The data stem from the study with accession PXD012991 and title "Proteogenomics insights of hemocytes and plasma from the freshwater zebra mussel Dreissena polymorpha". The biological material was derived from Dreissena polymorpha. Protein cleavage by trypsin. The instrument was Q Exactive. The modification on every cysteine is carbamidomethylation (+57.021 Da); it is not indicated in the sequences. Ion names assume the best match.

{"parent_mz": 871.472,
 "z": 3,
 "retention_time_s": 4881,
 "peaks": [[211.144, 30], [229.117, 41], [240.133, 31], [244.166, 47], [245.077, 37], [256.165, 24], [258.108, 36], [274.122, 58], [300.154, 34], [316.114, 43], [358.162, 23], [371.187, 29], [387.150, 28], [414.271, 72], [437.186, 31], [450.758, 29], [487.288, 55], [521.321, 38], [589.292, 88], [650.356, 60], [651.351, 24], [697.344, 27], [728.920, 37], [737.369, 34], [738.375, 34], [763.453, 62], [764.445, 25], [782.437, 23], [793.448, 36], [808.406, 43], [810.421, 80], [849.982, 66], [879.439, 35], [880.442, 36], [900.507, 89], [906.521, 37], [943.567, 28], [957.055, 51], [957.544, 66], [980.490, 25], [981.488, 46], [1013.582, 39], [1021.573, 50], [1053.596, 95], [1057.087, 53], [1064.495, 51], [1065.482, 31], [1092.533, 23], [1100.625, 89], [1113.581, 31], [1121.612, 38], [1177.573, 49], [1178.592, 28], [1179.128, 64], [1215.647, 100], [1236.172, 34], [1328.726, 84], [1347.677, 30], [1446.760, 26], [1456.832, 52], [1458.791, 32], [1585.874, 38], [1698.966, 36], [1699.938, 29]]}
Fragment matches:
y4+	521.321
y5+ +E	650.356
y6+ +L	763.453
y7+ +H	900.507
y7++	450.758
y8+ +L	1013.582
y9+ +S	1100.625
y10+ +D	1215.647
y11+ +I	1328.726
y12+ +K	1456.832
y12++	728.920
y13+ +E	1585.874
y13++	793.448
y14+ +L	1698.966
y14++	849.982
y15++ +I	906.521
y16++ +T	957.055
y17++ +E	1021.573
y18++ +A	1057.087
y19++ +E	1121.612
y20++ +D	1179.128
b3+ +AAL	256.165
b4+ +D	371.187
LD internal	229.117
DE internal	245.077
ALD internal	300.154
DEA internal	316.114
LDE internal	358.162
Best candidate: AALDEAETILEKIDSLHLEFAKR, 99%
Mods: none
Intensity explained: 49%
Cleavages seen: 17 of 22
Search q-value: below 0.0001
Source protein: F-actin cross-linking protein (DPMN_090261, A0A9D4KXE1)
Taxon: Dreissena polymorpha
Precursor neutral mass: 2611.394 Da